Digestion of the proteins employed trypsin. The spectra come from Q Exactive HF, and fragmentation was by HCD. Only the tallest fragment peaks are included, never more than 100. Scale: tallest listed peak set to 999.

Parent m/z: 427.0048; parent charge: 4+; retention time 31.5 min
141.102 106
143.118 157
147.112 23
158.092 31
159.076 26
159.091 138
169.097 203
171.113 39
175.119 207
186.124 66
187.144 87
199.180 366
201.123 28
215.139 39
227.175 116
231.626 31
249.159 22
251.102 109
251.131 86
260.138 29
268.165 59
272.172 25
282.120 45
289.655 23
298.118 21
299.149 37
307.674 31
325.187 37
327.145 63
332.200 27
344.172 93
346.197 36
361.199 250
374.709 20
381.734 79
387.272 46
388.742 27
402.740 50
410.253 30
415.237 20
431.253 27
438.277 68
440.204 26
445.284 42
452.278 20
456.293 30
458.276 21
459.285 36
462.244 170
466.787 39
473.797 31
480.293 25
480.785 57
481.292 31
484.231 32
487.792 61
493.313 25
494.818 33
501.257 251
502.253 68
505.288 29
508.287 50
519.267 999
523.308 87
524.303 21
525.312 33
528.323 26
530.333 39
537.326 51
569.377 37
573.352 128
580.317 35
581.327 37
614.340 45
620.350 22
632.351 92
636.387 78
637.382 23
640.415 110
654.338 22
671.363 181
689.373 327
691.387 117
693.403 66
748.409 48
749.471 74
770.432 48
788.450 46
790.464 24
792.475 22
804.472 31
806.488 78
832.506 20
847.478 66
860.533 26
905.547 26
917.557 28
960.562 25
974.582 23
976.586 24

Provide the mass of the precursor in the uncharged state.
Mass (neutral) 1703.990 Da, computed as (m/z − 1.00728) × 4.

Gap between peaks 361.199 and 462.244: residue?
Observed difference: 101.045. Matching residue: threonine (T). Residue mass: 101.048.

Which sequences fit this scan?
1. LLSGHKIPAVGLGTWR, probability 99%

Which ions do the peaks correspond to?
  141.102 int. PA-CO
  143.118 int. AV-CO
  158.092 y1-NH3
  159.076 int. GT
  159.091 W immonium
  169.097 int. PA
  171.113 int. AV
  175.119 y1
  199.180 a2
  201.123 int. LS
  227.175 b2
  231.626 y3^2+
  251.131 y4-H2O^2+
  260.138 y4^2+
  268.165 int. PAV
  282.120 int. SGH
  307.674 y5-H2O^2+
  325.187 int. PAVG
  344.172 y2-NH3
  361.199 y2
  459.285 b9^2+
  462.244 y3
  480.293 a5
  501.257 y4-H2O
  508.287 b5
  519.267 y4
  528.323 b11-H2O^2+
  537.326 b11^2+
  614.340 y5-H2O
  632.351 y5
  636.387 b6
  671.363 y6-H2O
  689.373 y6
  749.471 b7
  770.432 y7-H2O
  917.557 b9